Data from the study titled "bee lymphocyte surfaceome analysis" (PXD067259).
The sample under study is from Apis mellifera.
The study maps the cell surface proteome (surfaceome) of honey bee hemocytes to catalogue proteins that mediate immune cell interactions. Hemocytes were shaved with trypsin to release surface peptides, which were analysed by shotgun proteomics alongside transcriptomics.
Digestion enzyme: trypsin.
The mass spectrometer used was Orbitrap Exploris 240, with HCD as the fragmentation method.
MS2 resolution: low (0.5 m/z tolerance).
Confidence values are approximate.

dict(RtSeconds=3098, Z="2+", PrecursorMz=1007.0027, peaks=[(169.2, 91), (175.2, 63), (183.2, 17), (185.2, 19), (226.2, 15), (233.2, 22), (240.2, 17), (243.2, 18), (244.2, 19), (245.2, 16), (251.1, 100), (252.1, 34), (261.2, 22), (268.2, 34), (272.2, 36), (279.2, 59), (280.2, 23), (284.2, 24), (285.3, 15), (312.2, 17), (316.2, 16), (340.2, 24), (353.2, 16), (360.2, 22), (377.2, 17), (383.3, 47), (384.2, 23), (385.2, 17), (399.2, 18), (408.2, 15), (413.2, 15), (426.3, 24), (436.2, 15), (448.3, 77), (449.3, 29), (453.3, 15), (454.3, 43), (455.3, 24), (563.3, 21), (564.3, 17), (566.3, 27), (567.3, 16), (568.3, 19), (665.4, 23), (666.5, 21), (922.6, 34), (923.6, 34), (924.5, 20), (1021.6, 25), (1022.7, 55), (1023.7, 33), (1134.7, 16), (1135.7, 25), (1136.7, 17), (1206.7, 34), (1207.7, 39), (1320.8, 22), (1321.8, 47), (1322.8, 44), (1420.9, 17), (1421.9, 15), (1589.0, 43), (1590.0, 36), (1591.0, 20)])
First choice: DYFPAVDAIVFLVDASDR (0.99)
Modified residues: none
Molecular formula: C93H137N21O29
Theoretical neutral mass: 2011.9891 Da
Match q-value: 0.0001
Source protein: small monomeric GTPase (409613, A0A7M7GQI6)
Residues: 83-100
Taxon: Apis mellifera
Precursor neutral mass: 2011.991 Da
Fragment annotation: 175.2 = y1, 251.1 = a2, 261.2 = b2-H2O, 272.2 = y2-H2O, 279.2 = b2, 360.2 = y3-NH3, 377.2 = y3, 408.2 = b3-H2O, 426.3 = b3, 448.3 = y4, 449.3 = y4 iso1, 563.3 = y5, 566.3 = a5, 665.4 = a6, 922.6 = y8, 1021.6 = y9, 1134.7 = y10, 1320.8 = y12